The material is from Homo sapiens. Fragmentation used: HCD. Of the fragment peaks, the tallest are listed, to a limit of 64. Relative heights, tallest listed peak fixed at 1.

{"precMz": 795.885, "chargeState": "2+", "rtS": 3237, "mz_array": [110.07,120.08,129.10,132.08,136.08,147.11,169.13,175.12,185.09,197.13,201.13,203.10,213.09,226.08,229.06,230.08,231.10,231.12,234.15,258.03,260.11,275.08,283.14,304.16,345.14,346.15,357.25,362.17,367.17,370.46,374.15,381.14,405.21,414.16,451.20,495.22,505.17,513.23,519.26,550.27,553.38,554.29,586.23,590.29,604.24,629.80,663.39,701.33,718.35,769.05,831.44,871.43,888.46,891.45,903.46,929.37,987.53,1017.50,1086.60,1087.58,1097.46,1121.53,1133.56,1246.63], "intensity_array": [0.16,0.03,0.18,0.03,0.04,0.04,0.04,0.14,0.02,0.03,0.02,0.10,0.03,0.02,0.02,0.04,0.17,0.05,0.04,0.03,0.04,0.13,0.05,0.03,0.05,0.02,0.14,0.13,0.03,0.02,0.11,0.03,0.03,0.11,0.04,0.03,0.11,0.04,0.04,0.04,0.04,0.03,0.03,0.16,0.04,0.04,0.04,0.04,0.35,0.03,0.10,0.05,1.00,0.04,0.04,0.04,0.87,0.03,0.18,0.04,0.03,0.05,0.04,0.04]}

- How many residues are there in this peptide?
  A total of 14 residues.

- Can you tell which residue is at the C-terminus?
  The residue is arginine (R).

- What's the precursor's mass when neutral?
  Take the m/z, subtract 1.00728, multiply what remains by 2, and you get 1589.755 Da.

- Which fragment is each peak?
  - y_1, 175.12
- a_2, 203.10
- b_2-H2O, 213.09
- b_2, 231.10
- internal C[+57.0215]V, 260.11
- internal NC[+57.0215], 275.08
- y_2, 304.16
- b_3, 345.14
- internal NC[+57.0215]V, 374.15
- y_3, 405.21
- b_4, 505.17
- y_4, 519.26
- b_5-H2O, 586.23
- y_5, 590.29
- b_5, 604.24
- y_6-NH3, 701.33
- y_6, 718.35
- y_7, 831.44
- y_8-NH3, 871.43
- y_8, 888.46
- y_9, 987.53
- y_10, 1086.60
- y_11, 1246.63

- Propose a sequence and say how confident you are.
  1. TENC[+57.0215]VVGIQANTER [0.99]

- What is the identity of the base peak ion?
  You are looking at y_8 at m/z 888.46, which corresponds to the last 8 residues (GIQANTER), charge 1+.

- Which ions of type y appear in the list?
  y1, y2, y3, y4, y5, y6, y7, y8, y9, y10 and y11.

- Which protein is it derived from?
  Fumarate hydratase, mitochondrial (FH, P07954), residues 431 to 444.

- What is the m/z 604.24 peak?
  The peak at m/z 604.24 is b_5: the first 5 residues (TENCV), charge 1+.